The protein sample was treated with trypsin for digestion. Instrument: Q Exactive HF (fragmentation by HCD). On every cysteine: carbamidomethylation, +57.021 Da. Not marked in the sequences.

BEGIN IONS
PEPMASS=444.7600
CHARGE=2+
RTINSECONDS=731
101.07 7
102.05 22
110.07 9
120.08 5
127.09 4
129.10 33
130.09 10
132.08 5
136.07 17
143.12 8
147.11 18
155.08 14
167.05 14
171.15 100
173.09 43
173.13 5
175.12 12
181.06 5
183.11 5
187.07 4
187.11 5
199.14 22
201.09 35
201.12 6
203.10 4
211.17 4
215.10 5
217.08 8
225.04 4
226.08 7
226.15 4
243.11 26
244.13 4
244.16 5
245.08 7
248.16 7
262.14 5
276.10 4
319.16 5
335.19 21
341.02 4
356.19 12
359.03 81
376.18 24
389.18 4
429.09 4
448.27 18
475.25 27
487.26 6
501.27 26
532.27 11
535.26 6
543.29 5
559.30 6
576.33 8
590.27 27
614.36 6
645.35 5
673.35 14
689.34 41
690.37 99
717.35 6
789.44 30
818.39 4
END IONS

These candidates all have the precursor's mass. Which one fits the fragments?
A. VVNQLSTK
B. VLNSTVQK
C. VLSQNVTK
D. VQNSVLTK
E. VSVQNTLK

A
Totals of matched b and y ions: 8 for A, 3 for B, 3 for C, 3 for D and 3 for E.

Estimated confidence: 0.99
Ions assigned:
- y1, 147.11
- y2, 248.16
- y3, 335.19
- y4, 448.27
- y5, 576.33
- y6, 690.37
- y7, 789.44
- b2, 199.14
- y1-H2O, 129.10
- y1-NH3, 130.09
- y5-NH3, 559.30
- y6-NH3, 673.35
- a2, 171.15
- int(NQL), 356.19
- Imm-Q, 101.07